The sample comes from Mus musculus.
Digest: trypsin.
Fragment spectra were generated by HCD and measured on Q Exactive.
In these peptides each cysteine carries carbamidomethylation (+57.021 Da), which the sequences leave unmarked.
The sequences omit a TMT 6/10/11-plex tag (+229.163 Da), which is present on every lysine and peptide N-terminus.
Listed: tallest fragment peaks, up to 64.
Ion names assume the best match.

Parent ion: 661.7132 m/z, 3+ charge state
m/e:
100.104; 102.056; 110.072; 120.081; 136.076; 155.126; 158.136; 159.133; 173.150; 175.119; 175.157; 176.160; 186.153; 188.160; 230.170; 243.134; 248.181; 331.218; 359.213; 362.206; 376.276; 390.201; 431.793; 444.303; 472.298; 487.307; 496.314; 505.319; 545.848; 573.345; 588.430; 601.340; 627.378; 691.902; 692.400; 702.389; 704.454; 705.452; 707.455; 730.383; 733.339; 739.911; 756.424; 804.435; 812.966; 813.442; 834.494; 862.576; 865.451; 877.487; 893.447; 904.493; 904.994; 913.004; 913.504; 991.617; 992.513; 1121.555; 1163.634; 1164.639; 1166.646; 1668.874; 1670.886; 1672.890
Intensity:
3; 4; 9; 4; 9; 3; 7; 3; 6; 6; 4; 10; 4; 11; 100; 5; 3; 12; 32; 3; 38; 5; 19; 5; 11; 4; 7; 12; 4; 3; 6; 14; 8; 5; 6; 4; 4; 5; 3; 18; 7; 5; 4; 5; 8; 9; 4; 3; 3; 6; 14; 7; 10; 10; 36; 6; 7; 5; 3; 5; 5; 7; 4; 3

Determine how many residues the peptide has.
Peptide length = 10 residues.

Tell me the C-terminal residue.
K = lysine.

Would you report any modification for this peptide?
None to report.

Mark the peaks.
y1 +K (376.276) | y2 +E (505.319) | y3 +K (862.576) | y3^2+ (431.793) | y4 +E (991.617) | y4^2+ (496.314) | y5^2+ +V (545.848) | y6^2+ +Y (627.378) | y7^2+ +E (691.902) | y8^2+ +E (756.424) | y9^2+ +L (812.966) | b1 +E (359.213) | b2 +L (472.298) | b3 +E (601.340) | b4 +E (730.383) | b5 +Y (893.447) | b6 +V (992.513) | b7 +E (1121.555) | b8^2+ +K (739.911) | b9^2+ +E (804.435) | y2-H2O (487.307) | a1 (331.218) | a2 (444.303) | a3 (573.345) | a4 (702.389) | a5 (865.451) | internal LE (243.134) | immonium E (102.056) | immonium Y (136.076) | whole tag (230.170) | y7^2+ iso1 (692.400)

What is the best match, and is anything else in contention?
* ELEEYVEKEK - confident, 99%

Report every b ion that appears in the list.
b1, b2, b3, b4, b5, b6, b7, b8 and b9.

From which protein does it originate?
Cleavage and polyadenylation specificity factor subunit 2 (Cpsf2, O35218), residues 391 to 400.